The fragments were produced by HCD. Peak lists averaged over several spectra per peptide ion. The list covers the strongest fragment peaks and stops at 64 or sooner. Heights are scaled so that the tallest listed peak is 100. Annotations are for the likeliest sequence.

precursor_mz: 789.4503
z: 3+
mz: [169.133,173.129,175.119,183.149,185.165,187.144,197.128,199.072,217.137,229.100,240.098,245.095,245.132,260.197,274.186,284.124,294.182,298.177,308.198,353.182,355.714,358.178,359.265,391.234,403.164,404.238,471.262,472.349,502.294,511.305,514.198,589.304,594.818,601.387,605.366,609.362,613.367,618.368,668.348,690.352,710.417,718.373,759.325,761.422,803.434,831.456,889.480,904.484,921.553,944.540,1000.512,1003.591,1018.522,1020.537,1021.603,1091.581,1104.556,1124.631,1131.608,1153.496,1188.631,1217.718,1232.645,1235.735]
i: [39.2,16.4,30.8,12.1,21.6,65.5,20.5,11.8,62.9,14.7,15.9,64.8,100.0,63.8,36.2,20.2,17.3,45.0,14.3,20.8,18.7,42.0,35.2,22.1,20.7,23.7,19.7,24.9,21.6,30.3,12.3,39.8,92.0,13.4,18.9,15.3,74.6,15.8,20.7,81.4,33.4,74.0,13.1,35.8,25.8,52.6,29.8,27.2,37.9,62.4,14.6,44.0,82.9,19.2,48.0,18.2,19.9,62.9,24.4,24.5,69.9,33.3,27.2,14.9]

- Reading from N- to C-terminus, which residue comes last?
  K, that is, lysine.

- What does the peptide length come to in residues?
  It contains 20 residues.

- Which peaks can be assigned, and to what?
  a2 187.144; b2-H2O 197.128; y2 260.197; internal-PPL 308.198; b6++ 355.714; y3 359.265; internal-C(+57.02)EL 403.164; b7++ 404.238; y4 472.349; b9-H2O++ 502.294; b9++ 511.305; y5 601.387; b11-H2O++ 609.362; b5 613.367; b11++ 618.368; b6 710.417; y6 761.422; y7 889.480; y8-H2O 1000.512; b9-H2O 1003.591; y8 1018.522; b9 1021.603; y19-NH3++ 1124.631; y9 1131.608; b11-H2O 1217.718; y10 1232.645; b11 1235.735

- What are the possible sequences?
  * TIRIEPPLTLTIEQC(+57.02)ELVIK [99%]

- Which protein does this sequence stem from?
  Putrescine aminotransferase (patA, P42588), residues 424 to 443.